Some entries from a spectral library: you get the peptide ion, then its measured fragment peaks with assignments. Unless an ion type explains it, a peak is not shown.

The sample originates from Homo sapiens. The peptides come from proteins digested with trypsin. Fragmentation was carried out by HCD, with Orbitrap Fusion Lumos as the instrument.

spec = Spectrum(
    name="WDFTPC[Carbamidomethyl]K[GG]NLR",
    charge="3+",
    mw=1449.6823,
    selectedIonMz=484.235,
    productMz=[159.091, 175.119, 402.246, 451.237, 804.413, 901.471],
    ab=[727, 208, 341, 1000, 395, 849],
    ion=["W immonium", "y1", "y3", "y6²⁺", "y5", "y6"]
)
Estimated probability: 99%

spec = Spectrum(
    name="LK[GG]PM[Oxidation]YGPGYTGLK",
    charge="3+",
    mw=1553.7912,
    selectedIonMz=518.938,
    productMz=[136.075, 147.112, 317.217, 356.229, 359.197, 368.205, 418.267, 589.294, 600.312, 638.353, 735.404, 792.426, 955.499],
    ab=[650, 171, 143, 106, 117, 546, 135, 102, 455, 294, 1000, 266, 252],
    ion=["Y immonium", "y1", "y3", "b2", "y7-H2O²⁺", "y7²⁺", "y4", "internal-PGYTGL", "b4", "y6", "y7", "y8", "y9"]
)
Estimated probability: 99%

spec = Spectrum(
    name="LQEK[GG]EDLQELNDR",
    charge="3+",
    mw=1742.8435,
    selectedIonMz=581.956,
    productMz=[175.119, 242.150, 404.191, 517.274, 646.315, 774.373, 1002.498, 1131.531],
    ab=[460, 498, 521, 818, 1000, 479, 347, 399],
    ion=["y1", "b2", "y3", "y4", "y5", "y6", "y8", "y9"]
)
Estimated probability: 99%